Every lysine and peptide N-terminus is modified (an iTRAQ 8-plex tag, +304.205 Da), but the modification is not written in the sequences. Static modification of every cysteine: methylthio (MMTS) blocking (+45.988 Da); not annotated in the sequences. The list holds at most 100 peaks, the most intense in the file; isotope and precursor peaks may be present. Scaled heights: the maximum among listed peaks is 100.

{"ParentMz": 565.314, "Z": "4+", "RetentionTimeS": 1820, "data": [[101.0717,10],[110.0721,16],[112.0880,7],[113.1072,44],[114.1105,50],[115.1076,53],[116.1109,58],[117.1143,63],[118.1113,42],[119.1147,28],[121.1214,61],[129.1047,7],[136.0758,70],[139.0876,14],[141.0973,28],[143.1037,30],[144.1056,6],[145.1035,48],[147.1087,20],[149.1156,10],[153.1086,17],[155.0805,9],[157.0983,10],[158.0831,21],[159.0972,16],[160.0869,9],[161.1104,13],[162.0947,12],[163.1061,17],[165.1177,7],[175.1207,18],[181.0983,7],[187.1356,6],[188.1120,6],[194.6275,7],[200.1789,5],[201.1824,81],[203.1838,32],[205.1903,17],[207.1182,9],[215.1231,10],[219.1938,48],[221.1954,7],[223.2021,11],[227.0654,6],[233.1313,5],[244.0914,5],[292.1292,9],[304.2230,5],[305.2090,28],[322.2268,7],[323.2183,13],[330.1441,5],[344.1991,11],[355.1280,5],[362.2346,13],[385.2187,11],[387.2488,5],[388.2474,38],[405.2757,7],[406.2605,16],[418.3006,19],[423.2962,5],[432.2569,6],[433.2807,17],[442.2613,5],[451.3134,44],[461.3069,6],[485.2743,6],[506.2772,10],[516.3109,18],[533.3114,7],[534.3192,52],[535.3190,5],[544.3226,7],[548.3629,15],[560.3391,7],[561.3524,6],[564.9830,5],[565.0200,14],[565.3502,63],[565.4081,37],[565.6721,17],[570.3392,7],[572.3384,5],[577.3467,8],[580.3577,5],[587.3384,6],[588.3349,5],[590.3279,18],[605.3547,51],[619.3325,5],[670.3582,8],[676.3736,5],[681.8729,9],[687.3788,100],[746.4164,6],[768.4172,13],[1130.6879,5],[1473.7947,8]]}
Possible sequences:
1) TQAYQDQKPGTSGLR [99%]
Modified residues: only the fixed ones
Formula: C83[13C]14H160N28[15N]2O31
Bond coverage: 11 of 14
Residues whose order the peaks leave open: D6-Q7, S12-L14
Assignments:
175.12 y1
432.26 y4
533.31 y5
590.33 y6
687.38 y7
344.20 y7²⁺
560.34 y8²⁺
681.87 y10²⁺
406.26 b1
534.32 b2
605.35 b3
768.42 b4
670.36 y7-NH3
1473.79 y11-NH3
516.31 b2-H2O
587.34 b3-H2O
101.07 imm(Q)
112.09 imm(R-NH3)
136.08 imm(Y)
113.11 reporter
114.11 reporter
115.11 reporter
116.11 reporter
117.11 reporter
118.11 reporter
119.11 reporter
121.12 reporter
535.32 b2 M+1

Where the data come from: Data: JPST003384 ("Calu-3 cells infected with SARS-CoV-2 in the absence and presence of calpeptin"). Sample: Homo sapiens. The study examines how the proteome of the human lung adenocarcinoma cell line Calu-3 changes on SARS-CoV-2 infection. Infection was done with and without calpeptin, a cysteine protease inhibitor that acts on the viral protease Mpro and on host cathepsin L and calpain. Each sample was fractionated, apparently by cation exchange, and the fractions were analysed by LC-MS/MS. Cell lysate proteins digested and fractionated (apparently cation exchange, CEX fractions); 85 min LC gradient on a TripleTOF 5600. Experimental condition: strain: Calu-3; material: cells. The proteins underwent trypsin digestion. The peptides were measured on TripleTOF 5600.